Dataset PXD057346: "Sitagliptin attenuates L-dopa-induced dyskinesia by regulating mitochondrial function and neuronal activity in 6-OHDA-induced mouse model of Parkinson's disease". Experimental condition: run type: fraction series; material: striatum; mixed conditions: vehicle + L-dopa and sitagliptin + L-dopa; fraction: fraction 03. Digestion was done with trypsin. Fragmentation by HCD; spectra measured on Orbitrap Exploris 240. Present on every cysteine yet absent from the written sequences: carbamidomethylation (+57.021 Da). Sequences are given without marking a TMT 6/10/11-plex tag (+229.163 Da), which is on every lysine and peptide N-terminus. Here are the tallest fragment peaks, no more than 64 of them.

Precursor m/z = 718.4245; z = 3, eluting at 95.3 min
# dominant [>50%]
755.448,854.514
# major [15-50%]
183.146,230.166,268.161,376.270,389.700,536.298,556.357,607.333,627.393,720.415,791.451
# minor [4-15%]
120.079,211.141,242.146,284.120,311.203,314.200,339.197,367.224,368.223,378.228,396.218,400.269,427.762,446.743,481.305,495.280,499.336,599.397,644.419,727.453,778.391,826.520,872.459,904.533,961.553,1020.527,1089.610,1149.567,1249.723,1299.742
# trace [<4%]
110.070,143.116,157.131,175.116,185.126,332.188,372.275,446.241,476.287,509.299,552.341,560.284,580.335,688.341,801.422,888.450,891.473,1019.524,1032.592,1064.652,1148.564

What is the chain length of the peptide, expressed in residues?
Peptide length = 18 residues.

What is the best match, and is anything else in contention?
- GIVGAQVPLGAGIALACK - firm

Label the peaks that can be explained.
755.448: b6, 854.514: b7, 607.333: y3, 536.298: y2, 791.451: y5, 720.415: y4, 627.393: b5, 556.357: b4, 268.161: int. PLG, 230.166: cleaved tag, 376.270: y1, 183.146: int. PL-CO, 727.453: a6, 396.218: int. AQVP, 499.336: b3, 961.553: y7, 826.520: a7, 400.269: b2, 1089.610: y9, 339.197: int. PLGA, 211.141: int. PL, 1249.723: b12, 599.397: a5, 1299.742: y11, 904.533: y6, 242.146: int. LGA, 157.131: int. IA-CO, 509.299: int. PLGAGI, 185.126: int. IA, 1032.592: y8, 1064.652: b9, 372.275: a2

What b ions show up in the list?
b2, b3, b4, b5, b6, b7, b9 and b12.